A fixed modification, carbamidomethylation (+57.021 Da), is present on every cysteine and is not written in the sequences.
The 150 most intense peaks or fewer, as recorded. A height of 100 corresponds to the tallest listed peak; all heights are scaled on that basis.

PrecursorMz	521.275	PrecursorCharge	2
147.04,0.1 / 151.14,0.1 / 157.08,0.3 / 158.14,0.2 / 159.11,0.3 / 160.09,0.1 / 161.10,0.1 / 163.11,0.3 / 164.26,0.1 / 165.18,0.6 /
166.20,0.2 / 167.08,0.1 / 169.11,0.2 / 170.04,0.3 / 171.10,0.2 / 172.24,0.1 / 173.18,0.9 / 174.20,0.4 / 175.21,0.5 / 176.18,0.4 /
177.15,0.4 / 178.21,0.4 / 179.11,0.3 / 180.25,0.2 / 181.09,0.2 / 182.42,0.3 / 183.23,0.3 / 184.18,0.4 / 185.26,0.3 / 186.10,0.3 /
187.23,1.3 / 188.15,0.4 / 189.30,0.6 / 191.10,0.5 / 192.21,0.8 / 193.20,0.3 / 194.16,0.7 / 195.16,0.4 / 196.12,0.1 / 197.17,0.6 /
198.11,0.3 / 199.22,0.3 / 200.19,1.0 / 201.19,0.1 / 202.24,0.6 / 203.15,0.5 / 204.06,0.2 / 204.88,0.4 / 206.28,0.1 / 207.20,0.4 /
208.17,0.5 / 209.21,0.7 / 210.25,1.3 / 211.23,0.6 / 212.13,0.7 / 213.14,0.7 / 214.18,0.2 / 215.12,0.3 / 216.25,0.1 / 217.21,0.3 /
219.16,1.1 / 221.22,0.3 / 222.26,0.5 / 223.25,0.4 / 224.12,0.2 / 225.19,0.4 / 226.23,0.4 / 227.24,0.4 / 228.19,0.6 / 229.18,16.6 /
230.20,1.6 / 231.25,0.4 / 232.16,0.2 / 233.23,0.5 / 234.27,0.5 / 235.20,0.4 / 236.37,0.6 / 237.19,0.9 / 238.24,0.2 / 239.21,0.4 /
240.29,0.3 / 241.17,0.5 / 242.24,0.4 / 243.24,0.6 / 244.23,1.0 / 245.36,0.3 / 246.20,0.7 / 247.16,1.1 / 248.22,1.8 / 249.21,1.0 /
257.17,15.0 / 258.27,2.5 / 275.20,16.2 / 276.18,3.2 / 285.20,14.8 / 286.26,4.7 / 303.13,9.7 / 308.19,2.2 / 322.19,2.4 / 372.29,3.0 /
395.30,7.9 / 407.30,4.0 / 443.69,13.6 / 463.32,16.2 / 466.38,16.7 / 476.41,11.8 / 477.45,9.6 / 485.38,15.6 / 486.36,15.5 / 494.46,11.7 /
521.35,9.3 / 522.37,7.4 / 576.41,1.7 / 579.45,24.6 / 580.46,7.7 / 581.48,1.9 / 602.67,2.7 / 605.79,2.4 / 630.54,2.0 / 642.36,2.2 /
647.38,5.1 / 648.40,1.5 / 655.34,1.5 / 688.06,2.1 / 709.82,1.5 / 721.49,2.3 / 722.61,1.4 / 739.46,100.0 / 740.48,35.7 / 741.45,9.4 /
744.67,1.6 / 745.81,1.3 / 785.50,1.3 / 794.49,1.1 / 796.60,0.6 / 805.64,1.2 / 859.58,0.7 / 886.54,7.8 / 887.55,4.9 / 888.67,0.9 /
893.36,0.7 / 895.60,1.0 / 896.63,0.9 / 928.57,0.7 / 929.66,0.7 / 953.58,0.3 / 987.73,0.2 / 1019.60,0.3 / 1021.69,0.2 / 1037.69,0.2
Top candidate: (ac)-LFCIAFTK
Match probability: 0.80
Precursor neutral mass: 1040.535 Da
Peak annotations: 275.20 (a2); 285.20 (b2-H2O); 303.13 (b2); 395.30 (y3); 443.69 (y7^2); 463.32 (b3); 466.38 (y4); 579.45 (y5); 580.46 (y5 isotope); 647.38 (b5); 648.40 (b5 isotope); 721.49 (y6-H2O); 739.46 (y6); 740.48 (y6 isotope); 886.54 (y7); 887.55 (y7 isotope)

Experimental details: This sample is of Arabidopsis thaliana origin. Digestion of the proteins employed trypsin. Acquired on LTQ Orbitrap Velos. Fragments were measured at unit resolution, so match them within 0.5 m/z.